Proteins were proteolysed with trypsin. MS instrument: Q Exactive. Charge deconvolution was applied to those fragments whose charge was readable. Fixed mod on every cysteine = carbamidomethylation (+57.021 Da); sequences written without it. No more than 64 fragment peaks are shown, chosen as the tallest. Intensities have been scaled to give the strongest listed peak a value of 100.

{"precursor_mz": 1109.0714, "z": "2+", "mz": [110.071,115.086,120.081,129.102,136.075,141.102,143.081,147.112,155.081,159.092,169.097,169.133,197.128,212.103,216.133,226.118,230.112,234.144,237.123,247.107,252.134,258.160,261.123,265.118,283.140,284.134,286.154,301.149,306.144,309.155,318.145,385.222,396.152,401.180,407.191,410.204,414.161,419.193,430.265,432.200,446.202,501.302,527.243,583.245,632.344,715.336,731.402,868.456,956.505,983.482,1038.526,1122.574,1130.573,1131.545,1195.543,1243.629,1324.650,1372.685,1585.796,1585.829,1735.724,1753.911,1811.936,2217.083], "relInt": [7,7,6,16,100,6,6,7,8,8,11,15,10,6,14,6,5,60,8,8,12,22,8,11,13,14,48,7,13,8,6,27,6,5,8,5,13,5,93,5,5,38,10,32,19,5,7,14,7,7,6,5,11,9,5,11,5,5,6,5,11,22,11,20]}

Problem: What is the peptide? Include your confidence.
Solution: AAYTGPATLQLFDHVMAPVSK (99%)

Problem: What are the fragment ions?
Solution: 136.075 = imm(Y); 430.265 = y4; 234.144 = y2; 501.302 = y5; 1753.911 = y16; 632.344 = y6; 129.102 = y1-H2O; 169.133 = int. PV-CO; 868.456 = y8; 216.133 = y2-H2O; 306.144 = b3; 169.097 = int. PA; 1130.573 = y10; 265.118 = int. YT; 1243.629 = y11; 197.128 = int. PV; 247.107 = int. YT-H2O; 155.081 = int. GP; 407.191 = b4; 237.123 = int. YT-CO; 147.112 = y1; 956.505 = y18^2; 731.402 = y7; 110.071 = imm(H); 983.482 = y9; 115.086 = a2; 141.102 = int. PA-CO; 143.081 = b2; 1585.796 = b15; 226.118 = int. GPA; 120.081 = imm(F); 419.193 = int. YTGP; 446.202 = b5-H2O; 1585.829 = y14; 715.336 = b8-H2O